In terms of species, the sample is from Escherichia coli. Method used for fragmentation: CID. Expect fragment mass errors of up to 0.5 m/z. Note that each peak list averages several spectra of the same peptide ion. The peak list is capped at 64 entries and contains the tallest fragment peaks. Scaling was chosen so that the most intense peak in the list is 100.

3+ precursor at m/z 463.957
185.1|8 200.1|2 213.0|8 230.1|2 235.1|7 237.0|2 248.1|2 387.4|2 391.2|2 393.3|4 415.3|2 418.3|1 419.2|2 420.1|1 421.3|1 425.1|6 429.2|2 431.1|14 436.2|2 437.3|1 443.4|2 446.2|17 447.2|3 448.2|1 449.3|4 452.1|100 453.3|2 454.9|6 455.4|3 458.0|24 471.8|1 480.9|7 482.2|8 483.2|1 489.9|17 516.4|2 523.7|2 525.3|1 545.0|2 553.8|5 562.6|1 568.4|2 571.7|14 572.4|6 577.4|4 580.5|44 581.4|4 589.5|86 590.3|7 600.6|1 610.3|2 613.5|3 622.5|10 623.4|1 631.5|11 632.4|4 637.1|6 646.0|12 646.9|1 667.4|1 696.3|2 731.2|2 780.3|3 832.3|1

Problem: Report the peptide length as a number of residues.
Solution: A total of 13 residues.

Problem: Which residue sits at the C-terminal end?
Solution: That is lysine (K).

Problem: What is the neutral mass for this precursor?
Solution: Multiplying (m/z − 1.00728) by 3 gives a neutral mass of 1388.849 Da.

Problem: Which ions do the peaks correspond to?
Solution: 185.1 a2; 213.0 b2; 248.1 y2; 431.1 y12+++; 446.2 b9-H2O++ or b9-NH3++; 454.9 b9++; 458.0 p-H2O+++; 482.2 y4; 483.2 y4 13C; 489.9 y9++; 553.8 y10++; 571.7 b11++; 580.5 y11-H2O++; 589.5 y11++; 622.5 b12++; 646.0 y12++; 780.3 b8

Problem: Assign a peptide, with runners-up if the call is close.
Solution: VLAKPGTIKPHTK, probability 99%

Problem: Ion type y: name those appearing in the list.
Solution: y2, y4, y9, y10, y11 and y12.